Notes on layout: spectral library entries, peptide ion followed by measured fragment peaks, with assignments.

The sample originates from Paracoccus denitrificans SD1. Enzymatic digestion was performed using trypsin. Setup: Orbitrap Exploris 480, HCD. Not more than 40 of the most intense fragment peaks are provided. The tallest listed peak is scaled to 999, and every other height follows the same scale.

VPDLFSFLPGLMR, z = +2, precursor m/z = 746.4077
120.081	100	immonium F
129.102	56	?
133.086	73	?
147.113	44	?
169.133	156	a2
175.119	139	y1
185.092	43	PD-CO internal
197.129	99	b2
201.124	46	?
213.087	487	PD internal
275.171	44	?
298.176	44	?
312.155	385	b3
326.171	535	PDL internal
397.244	200	a4
425.240	219	b4
427.233	45	?
445.246	112	SFLP internal
473.239	176	PDLF internal
476.264	49	y4
542.256	62	?
544.312	101	a5
556.289	93	y5-NH3
572.305	61	b5
573.317	705	y5
686.399	297	y6
689.330	59	?
696.869	134	y12^2
709.359	65	?
758.893	70	?
820.415	56	?
833.473	302	y7
891.918	46	?
892.426	72	?
920.502	999	y8
1012.982	45	?
1067.570	792	y9
1180.651	169	y10
1295.677	321	y11
1392.723	74	y12
Confidence: near certain, 99%

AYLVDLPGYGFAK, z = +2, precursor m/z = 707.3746
120.080	76	immonium F
129.102	64	y1-H2O
136.076	422	immonium Y
169.061	60	?
175.119	74	?
185.165	178	LV-CO internal
186.087	216	?
207.113	648	a2
213.160	84	LV internal
218.150	54	y2
235.108	999	b2
257.125	73	?
277.155	56	YL internal
300.156	93	?
303.170	55	?
328.186	187	LVD internal
329.145	62	?
348.191	462	b3
422.240	112	y4
442.229	61	?
463.217	74	?
494.240	61	?
503.317	86	?
522.235	66	PGYGF internal
585.302	61	y5
593.268	76	PGYGFA internal
642.328	74	y6
673.425	136	?
739.377	987	y7
786.510	156	?
852.463	240	y8
872.467	283	?
873.468	477	?
899.604	71	?
967.486	470	y9
1028.637	78	?
1066.557	335	y10
1179.640	118	y11
1180.659	95	?
1228.707	65	?
Confidence: near certain, 99%

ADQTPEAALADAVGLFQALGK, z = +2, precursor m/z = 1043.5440
187.071	95	b2
199.107	86	TP internal
204.134	224	y2
213.087	98	?
227.103	140	PE internal
230.114	136	QT internal
298.140	265	PEA internal
315.129	328	b3
317.217	115	y3
369.176	244	PEAA internal
371.155	161	?
388.255	227	y4
398.166	177	b4-H2O
416.176	455	b4
482.262	143	PEAAL internal
516.314	133	y5
553.297	103	PEAALA internal
663.383	283	y6
668.321	118	?
695.299	103	b7-H2O
713.310	92	b7
739.357	100	?
766.333	118	b8-H2O
776.466	98	y7
784.343	175	b8
833.486	707	y8
835.959	350	y17^2
879.420	106	b9-H2O
897.424	148	b9
932.556	289	y9
986.527	87	?
1003.591	364	y10
1008.542	84	?
1118.624	374	y11
1189.657	645	y12
1302.745	596	y13
1373.782	455	y14
1444.814	241	y15
1573.857	110	y16
1670.913	999	y17
Confidence: near certain, 99%

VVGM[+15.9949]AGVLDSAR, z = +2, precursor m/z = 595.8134
86.097	174	immonium L/I
104.053	282	immonium M
110.072	89	?
124.039	151	?
129.102	85	?
171.149	999	a2
175.119	145	y1
188.037	118	?
199.144	319	b2
201.069	70	?
205.064	263	GM[+15.9949] internal
219.080	99	M[+15.9949]A internal
247.075	166	?
256.165	217	b3
276.101	103	GM[+15.9949]A internal
304.132	83	VGM[+15.9949] internal
316.097	84	?
333.188	211	y3
334.106	92	?
375.168	69	VGM[+15.9949]A internal
387.133	99	?
395.204	210	?
403.203	68	b4
448.214	166	y4
464.746	143	?
510.231	154	?
514.280	60	?
561.299	324	y5
563.816	103	precursor-CH4SO^2
660.370	127	y6
673.294	353	?
717.388	559	y7
786.378	161	?
788.425	646	y8
857.420	72	?
928.484	565	y10-CH4SO
935.461	60	y9
944.445	139	?
992.482	515	y10
1059.474	91	?
Confidence: near certain, 99%

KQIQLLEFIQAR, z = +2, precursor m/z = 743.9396
110.072	101	?
120.081	250	immonium F
129.102	665	?
136.076	122	?
175.119	242	y1
197.165	145	?
200.103	133	QA internal
214.155	126	QI-CO internal
222.124	94	?
239.150	321	b2-H2O
240.134	326	b2-NH3
242.150	235	QI internal
257.161	186	b2
285.155	89	?
329.146	109	?
352.235	98	b3-H2O
353.219	95	b3-NH3
370.246	274	b3
374.215	130	y3
428.259	90	?
487.298	103	y4
594.360	109	b5-NH3
611.391	126	b5
634.366	266	y5
724.474	92	b6
726.925	90	?
735.431	294	precursor-NH3^2
763.409	465	y6
876.493	661	y7
888.519	99	?
989.580	582	y8
999.423	141	?
1000.444	101	?
1045.585	141	?
1100.610	105	y9-NH3
1117.636	784	y9
1158.661	111	?
1230.721	999	y10
1287.704	98	?
1358.791	271	y11
Confidence: near certain, 99%